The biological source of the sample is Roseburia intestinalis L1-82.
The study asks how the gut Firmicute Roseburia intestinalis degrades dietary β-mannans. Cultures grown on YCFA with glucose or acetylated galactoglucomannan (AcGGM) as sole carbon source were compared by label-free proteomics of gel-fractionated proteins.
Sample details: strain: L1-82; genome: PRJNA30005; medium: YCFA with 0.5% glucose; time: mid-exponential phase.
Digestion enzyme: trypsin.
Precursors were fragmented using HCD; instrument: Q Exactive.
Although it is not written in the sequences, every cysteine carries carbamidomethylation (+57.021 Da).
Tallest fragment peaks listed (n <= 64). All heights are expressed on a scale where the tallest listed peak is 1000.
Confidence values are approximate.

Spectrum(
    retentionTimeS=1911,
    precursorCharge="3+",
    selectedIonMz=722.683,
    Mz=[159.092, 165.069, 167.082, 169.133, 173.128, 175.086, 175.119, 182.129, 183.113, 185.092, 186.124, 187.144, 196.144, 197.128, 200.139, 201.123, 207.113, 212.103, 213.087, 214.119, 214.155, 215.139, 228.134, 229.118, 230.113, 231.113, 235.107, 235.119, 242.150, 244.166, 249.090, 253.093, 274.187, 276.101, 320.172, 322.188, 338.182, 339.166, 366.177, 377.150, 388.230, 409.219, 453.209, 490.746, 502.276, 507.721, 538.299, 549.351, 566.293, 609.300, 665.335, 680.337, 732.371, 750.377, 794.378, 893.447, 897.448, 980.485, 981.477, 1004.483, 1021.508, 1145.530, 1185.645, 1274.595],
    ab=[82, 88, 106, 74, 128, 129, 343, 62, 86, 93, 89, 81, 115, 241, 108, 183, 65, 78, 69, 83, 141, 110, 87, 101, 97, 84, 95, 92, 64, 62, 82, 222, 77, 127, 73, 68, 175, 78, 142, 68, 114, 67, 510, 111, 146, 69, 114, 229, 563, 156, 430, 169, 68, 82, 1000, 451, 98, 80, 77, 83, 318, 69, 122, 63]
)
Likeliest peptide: SLHDIPSFTM[+15.9949]QVEYNNVR, confident
Mods: oxidation on M10; Elemental formula: C94H144N26O31S; Organism: Roseburia intestinalis
Identified fragments:
| m/z | ion |
|---|---|
| 167.082 | int PS-18 |
| 173.128 | a2 |
| 175.119 | y1 |
| 183.113 | b2-18 |
| 185.092 | int PS |
| 186.124 | int NV-28 |
| 200.139 | int QV-28 |
| 201.123 | b2 |
| 207.113 | int SF-28 |
| 214.119 | int NV |
| 228.134 | int QV |
| 229.118 | int DI |
| 235.107 | int SF |
| 249.090 | int TM[+15.9949] |
| 253.093 | int HD |
| 274.187 | y2 |
| 276.101 | int M[+15.9949]Q |
| 320.172 | b3-18 |
| 338.182 | b3 |
| 366.177 | int LHD |
| 377.150 | int TM[+15.9949]Q |
| 388.230 | y3 |
| 453.209 | b4 |
| 490.746 | b9-18^2 |
| 502.276 | y4 |
| 538.299 | a5 |
| 566.293 | b5 |
| 665.335 | y5 |
| 732.371 | b7-18 |
| 750.377 | b7 |
| 794.378 | y6 |
| 893.447 | y7 |
| 897.448 | b8 |
| 980.485 | b9-18 |
| 1004.483 | y8-17 |
| 1021.508 | y8 |
| 1145.530 | b10 |